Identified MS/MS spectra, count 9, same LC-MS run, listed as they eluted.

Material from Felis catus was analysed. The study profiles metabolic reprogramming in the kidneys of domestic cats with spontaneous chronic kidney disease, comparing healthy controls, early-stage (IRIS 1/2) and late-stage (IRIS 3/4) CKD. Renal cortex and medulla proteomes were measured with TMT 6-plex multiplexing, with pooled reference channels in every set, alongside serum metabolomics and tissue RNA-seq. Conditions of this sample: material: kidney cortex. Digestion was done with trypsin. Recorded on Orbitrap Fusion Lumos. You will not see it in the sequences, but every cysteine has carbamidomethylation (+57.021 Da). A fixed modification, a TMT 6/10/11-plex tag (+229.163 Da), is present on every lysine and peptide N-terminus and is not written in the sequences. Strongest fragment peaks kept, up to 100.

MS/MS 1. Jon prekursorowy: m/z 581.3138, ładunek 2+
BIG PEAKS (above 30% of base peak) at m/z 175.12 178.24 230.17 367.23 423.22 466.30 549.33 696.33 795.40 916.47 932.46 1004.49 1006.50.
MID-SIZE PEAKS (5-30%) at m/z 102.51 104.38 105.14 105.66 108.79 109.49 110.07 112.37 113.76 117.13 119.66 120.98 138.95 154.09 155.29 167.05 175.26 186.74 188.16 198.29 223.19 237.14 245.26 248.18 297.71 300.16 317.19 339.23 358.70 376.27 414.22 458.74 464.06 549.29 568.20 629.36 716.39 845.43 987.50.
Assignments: 175.12 (y(1) +R) | 317.19 (y(3) +AA) | 696.33 (y(6) +YSE) | 795.40 (y(7) +V) | 367.23 (b(1) +H) | 466.30 (b(2) +V) | 629.36 (b(3) +Y) | 716.39 (b(4) +S) | 358.70 (b(4)++) | 845.43 (b(5) +E) | 423.22 (b(5)++) | 916.47 (b(6) +A) | 458.74 (b(6)++) | 987.50 (b(7) +A) | 300.16 (y(3)-NH3) | 414.22 (b(5)-H2O++) | 339.23 (a(1)) | 110.07 (Imm-H) | 230.17 (cleaved tag)
Shortlist:
#1 HVYSEAAR [0.99]

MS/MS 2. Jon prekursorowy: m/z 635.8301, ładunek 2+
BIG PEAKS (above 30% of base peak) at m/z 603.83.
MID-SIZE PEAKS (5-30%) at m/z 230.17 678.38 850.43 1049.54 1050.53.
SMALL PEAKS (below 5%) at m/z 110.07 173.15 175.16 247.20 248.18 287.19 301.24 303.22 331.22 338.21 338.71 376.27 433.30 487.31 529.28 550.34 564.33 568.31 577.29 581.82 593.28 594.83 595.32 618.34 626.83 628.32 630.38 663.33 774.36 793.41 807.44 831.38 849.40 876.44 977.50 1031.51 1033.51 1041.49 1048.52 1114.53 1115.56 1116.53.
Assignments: 376.27 (y(1) +K) | 433.30 (y(2) +G) | 564.33 (y(3) +M) | 678.38 (y(4) +N) | 793.41 (y(5) +D) | 331.22 (b(1) +T) | 593.28 (b(3) +M(+15.99)D) | 876.44 (y(6)-CH4SO) | 529.28 (b(3)-CH4SO) | 774.36 (b(5)-CH4SO) | 831.38 (b(6)-CH4SO) | 303.22 (a(1)) | 603.83 (prec-CH4SO++) | 626.83 (prec-H2O++) | 230.17 (cleaved tag)
Shortlist:
#1 TM(+15.99)DNMGK [0.90]

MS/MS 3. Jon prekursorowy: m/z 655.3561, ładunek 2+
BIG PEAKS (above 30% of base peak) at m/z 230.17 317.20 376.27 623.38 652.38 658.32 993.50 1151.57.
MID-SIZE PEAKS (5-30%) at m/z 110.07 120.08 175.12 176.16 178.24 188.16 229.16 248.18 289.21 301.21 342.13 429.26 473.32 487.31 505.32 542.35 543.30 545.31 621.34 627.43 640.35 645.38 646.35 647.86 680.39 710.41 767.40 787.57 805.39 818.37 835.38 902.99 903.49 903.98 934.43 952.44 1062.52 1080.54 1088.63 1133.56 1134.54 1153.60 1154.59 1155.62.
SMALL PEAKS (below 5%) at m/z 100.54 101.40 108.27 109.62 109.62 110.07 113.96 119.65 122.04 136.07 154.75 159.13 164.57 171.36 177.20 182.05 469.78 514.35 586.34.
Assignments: 376.27 (y(1) +K) | 505.32 (y(2) +E) | 652.38 (y(3) +F) | 767.40 (y(4) +D) | 993.50 (y(6) +PE) | 317.20 (b(1) +S) | 543.30 (b(3) +PE) | 658.32 (b(4) +D) | 805.39 (b(5) +F) | 934.43 (b(6) +E) | 487.31 (y(2)-H2O) | 289.21 (a(1)) | 646.35 (prec-H2O++) | 342.13 (int PED) | 120.08 (Imm-F) | 230.17 (cleaved tag)
Shortlist:
#1 SPEDFEK [0.95]

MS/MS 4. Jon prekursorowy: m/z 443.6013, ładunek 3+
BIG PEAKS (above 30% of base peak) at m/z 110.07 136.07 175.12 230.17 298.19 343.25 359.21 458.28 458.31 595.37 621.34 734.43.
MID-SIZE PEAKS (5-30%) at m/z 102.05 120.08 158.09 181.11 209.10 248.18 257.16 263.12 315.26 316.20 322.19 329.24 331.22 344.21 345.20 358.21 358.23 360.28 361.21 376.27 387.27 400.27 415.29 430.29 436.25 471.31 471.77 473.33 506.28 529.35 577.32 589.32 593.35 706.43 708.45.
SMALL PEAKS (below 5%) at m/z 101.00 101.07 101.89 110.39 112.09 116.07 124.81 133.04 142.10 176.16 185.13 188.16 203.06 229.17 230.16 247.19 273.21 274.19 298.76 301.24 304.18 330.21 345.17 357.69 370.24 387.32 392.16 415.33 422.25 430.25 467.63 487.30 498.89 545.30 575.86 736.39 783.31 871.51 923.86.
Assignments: 175.12 (y(1) +R) | 274.19 (y(2) +V) | 387.27 (y(3) +I) | 458.31 (y(4) +A) | 595.37 (y(5) +H) | 298.19 (y(5)++) | 708.45 (y(6) +L) | 871.51 (y(7) +Y) | 359.21 (b(1) +E) | 458.28 (b(2) +V) | 621.34 (b(3) +Y) | 734.43 (b(4) +L) | 436.25 (b(5)++ +H) | 471.77 (b(6)++ +A) | 158.09 (y(1)-NH3) | 257.16 (y(2)-NH3) | 370.24 (y(3)-NH3) | 331.22 (a(1)) | 430.29 (a(2)) | 593.35 (a(3)) | 706.43 (a(4)) | 181.11 (int HA-CO) | 185.13 (int AI) | 209.10 (int HA) | 322.19 (int LHA) | 102.05 (Imm-E) | 110.07 (Imm-H) | 112.09 (Imm-R-NH3) | 136.07 (Imm-Y) | 230.17 (cleaved tag)
Shortlist:
#1 EVYLHAIVR [0.99]

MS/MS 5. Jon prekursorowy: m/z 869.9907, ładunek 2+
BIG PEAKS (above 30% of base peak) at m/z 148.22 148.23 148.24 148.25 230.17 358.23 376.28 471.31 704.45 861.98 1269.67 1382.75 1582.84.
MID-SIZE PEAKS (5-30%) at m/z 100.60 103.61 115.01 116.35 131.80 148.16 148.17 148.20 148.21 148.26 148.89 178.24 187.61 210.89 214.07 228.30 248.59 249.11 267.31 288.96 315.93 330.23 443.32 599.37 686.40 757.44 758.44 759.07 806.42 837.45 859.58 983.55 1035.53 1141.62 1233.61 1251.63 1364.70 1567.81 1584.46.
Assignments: 376.28 (y(1) +K) | 704.45 (y(4) +NTI) | 358.23 (b(1) +Q) | 471.31 (b(2) +I) | 599.37 (b(3) +Q) | 686.40 (b(4) +S) | 757.44 (b(5) +A) | 1035.53 (b(7) +YD) | 1251.63 (y(9)-NH3) | 1233.61 (b(9)-NH3) | 330.23 (a(1)) | 443.32 (a(2)) | 230.17 (cleaved tag)
Shortlist:
#1 QIQSAYDNTIK [0.99]

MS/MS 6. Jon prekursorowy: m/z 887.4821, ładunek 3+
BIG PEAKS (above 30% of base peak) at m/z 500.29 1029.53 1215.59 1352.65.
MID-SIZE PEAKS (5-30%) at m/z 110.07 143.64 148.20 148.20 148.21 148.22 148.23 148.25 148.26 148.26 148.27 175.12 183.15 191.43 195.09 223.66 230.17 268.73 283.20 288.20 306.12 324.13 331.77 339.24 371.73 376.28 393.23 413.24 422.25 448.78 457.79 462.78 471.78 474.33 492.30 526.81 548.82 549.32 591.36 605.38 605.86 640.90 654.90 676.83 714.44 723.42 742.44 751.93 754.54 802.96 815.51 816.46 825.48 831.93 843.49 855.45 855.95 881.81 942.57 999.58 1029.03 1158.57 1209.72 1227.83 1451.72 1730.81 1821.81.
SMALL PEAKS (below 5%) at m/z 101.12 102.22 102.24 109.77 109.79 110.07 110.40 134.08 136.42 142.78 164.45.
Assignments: 175.12 (y(1) +R) | 288.20 (y(2) +L) | 1029.53 (y(10)) | 1158.57 (y(11) +E) | 1215.59 (y(12) +G) | 1352.65 (y(13) +H) | 676.83 (y(13)++) | 1451.72 (y(14) +V) | 393.23 (b(1) +Y) | 492.30 (b(2) +V) | 605.38 (b(3) +I) | 742.44 (b(4) +H) | 371.73 (b(4)++) | 843.49 (b(5) +T) | 422.25 (b(5)++) | 942.57 (b(6) +V) | 471.78 (b(6)++) | 999.58 (b(7) +G) | 500.29 (b(7)++) | 548.82 (b(8)++ +P) | 1209.72 (b(9) +I) | 654.90 (b(10)++ +V) | 723.42 (b(11)++ +H) | 751.93 (b(12)++ +G) | 816.46 (b(13)++ +E) | 825.48 (b(5)-H2O) | 413.24 (b(5)-H2O++) | 462.78 (b(6)-H2O++) | 714.44 (a(4)) | 881.81 (prec-NH3+++) | 195.09 (int HG) | 306.12 (int HGE-H2O) | 324.13 (int HGE) | 110.07 (Imm-H) | 230.17 (cleaved tag) | 549.32 (b(8)++ isotope)
Shortlist:
#1 YVIHTVGPIVHGEPSASQAAELR [0.99]

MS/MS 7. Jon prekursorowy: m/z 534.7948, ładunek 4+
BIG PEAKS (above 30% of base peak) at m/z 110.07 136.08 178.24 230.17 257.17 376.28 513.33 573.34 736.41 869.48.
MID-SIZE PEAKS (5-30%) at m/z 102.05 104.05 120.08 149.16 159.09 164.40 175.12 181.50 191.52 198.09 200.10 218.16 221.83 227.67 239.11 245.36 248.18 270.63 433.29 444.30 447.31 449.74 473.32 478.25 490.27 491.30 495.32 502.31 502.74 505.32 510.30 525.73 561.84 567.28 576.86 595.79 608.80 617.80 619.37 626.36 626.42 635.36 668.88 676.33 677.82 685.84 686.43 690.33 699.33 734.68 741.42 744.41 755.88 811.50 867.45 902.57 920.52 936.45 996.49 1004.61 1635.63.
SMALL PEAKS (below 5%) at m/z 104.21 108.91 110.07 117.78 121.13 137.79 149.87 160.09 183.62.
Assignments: 376.28 (y(1) +K) | 513.33 (y(2) +H) | 257.17 (y(2)++) | 626.42 (y(3) +I) | 902.57 (y(5) +YL) | 502.31 (y(6)++ +T) | 635.36 (y(8)++ +EH) | 444.30 (b(2) +LT) | 573.34 (b(3) +E) | 736.41 (b(4) +Y) | 867.45 (b(5) +M) | 996.49 (b(6) +E) | 567.28 (b(7)++ +H) | 617.80 (b(8)++ +T) | 699.33 (b(9)++ +Y) | 755.88 (b(10)++ +L) | 495.32 (y(2)-H2O) | 561.84 (y(7)-H2O++) | 608.80 (b(8)-H2O++) | 690.33 (b(9)-H2O++) | 239.11 (int HT) | 102.05 (Imm-E) | 104.05 (Imm-M) | 110.07 (Imm-H) | 136.08 (Imm-Y) | 230.17 (cleaved tag)
Shortlist:
#1 LTEYMEHTYLIHK [0.99]

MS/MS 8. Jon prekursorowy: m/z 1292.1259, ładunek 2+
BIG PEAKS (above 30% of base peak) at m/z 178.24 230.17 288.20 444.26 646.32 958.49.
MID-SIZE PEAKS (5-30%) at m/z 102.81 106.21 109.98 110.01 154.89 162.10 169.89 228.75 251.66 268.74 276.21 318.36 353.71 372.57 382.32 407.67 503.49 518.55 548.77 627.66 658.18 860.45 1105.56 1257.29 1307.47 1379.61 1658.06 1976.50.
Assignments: 288.20 (y(2) +LR) | 958.49 (y(10)) | 1105.56 (y(11) +F) | 444.26 (b(2) +VD) | 646.32 (b(4) +SD) | 860.45 (b(6) +TL) | 1379.61 (b(10)) | 230.17 (cleaved tag)
Shortlist:
#1 VDSDTLCTEEVFPTAGAGTDLR [0.90]

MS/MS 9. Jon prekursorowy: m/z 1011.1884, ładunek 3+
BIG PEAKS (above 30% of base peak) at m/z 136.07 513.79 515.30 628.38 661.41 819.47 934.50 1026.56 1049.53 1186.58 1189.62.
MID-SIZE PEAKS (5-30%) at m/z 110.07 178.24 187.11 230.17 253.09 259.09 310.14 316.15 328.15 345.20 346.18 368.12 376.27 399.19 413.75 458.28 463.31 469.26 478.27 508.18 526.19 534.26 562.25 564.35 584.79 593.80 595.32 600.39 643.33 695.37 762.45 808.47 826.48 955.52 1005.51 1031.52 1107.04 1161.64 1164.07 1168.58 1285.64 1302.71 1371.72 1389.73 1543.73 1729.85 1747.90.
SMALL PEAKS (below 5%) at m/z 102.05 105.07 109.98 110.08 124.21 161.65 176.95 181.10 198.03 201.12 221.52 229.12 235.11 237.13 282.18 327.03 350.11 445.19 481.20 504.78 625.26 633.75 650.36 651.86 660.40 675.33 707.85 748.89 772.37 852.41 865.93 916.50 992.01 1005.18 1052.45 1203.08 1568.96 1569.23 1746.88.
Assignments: 376.27 (y(1) +K) | 463.31 (y(2) +S) | 564.35 (y(3) +T) | 661.41 (y(4) +P) | 762.45 (y(5) +T) | 819.47 (y(6) +G) | 934.50 (y(7) +D) | 1049.53 (y(8) +D) | 1186.58 (y(9) +H) | 593.80 (y(9)++) | 1285.64 (y(10) +V) | 643.33 (y(10)++) | 707.85 (y(11)++ +E) | 1543.73 (y(12) +E) | 772.37 (y(12)++) | 345.20 (b(1) +D) | 458.28 (b(2) +L) | 515.30 (b(3) +G) | 628.38 (b(4) +L) | 826.48 (b(6) +PT) | 955.52 (b(7) +E) | 1026.56 (b(8) +A) | 1189.62 (b(9) +Y) | 1302.71 (b(10) +I) | 1389.73 (b(11) +S) | 992.01 (b(16)++) | 1107.04 (b(18)++ +DD) | 1031.52 (y(8)-H2O) | 1168.58 (y(9)-H2O) | 584.79 (y(9)-H2O++) | 808.47 (b(6)-H2O) | 1371.72 (b(11)-H2O) | 600.39 (a(4)) | 1161.64 (a(9)) | 1005.18 (prec-H2O+++) | 1005.51 (prec-NH3+++) | 187.11 (int SV) | 201.12 (int IS) | 229.12 (int VE) | 235.11 (int AY) | 237.13 (int VH) | 253.09 (int HD) | 259.09 (int EE) | 310.14 (int PTE-H2O) | 316.15 (int SVE) | 328.15 (int PTE) | 368.12 (int HDD) | 399.19 (int PTEA) | 445.19 (int SVEE) | 481.20 (int EVHD) | 562.25 (int PTEAY) | 675.33 (int PTEAYI) | 102.05 (Imm-E) | 110.07 (Imm-H) | 136.07 (Imm-Y) | 230.17 (cleaved tag)
Shortlist:
#1 DLGLPTEAYISVEEVHDDGTPTSK [0.99]